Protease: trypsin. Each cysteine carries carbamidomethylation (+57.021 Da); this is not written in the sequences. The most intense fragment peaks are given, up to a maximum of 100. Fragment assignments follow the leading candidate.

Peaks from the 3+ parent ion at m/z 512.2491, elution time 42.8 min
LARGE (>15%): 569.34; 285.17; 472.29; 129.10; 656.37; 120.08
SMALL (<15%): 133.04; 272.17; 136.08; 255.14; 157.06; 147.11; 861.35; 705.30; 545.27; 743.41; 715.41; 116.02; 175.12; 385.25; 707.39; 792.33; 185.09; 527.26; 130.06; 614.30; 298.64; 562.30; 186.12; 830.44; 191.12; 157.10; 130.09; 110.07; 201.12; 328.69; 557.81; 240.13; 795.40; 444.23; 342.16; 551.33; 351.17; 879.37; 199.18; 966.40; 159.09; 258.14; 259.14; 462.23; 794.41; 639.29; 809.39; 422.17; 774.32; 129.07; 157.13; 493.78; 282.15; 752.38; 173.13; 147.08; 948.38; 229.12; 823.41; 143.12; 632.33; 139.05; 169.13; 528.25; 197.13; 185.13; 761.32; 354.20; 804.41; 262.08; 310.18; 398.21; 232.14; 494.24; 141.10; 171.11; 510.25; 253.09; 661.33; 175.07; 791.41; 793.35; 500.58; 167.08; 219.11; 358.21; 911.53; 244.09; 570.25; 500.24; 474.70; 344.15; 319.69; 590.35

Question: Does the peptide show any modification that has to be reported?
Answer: Nope.

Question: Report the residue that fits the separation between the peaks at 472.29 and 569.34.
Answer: The gap equals 97.05 and corresponds to proline (P), which has a residue mass of 97.05.

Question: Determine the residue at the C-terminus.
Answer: Arginine (R)

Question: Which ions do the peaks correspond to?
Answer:
133.04 imm(C(cam))
147.08 internal-SS-CO
157.06 internal-SS-H2O
157.10 internal-SP-CO
159.09 imm(W)
167.08 internal-SP-H2O
173.13 internal-SL-CO
175.07 internal-SS
175.12 y1
185.09 internal-SP
201.12 internal-SL
240.13 b2-H2O
255.14 y2-NH3
258.14 b2
262.08 internal-TC
272.17 y2
285.17 y5++
319.69 y6-H2O++
328.69 y6++
344.15 b5-H2O++
385.25 y3
444.23 b3
472.29 y4
474.70 b8-H2O++
527.26 b4-H2O
545.27 b4
551.33 y5-H2O
569.34 y5
639.29 y11++
656.37 y6
705.30 b5
743.41 y7
774.32 b6-H2O
792.33 b6
830.44 y8
861.35 b7-H2O
879.37 b7
948.38 b8-H2O
966.40 b8

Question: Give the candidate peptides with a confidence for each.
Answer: KEWTCSSSPSLPR, near certain

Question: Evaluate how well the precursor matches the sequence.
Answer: With a calculated m/z of 512.2488, the error comes to +0.6 ppm.

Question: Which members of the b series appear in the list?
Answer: b2, b3, b4, b5, b6, b7 and b8.

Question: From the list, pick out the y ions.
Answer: y1, y2, y3, y4, y5, y6, y7, y8 and y11.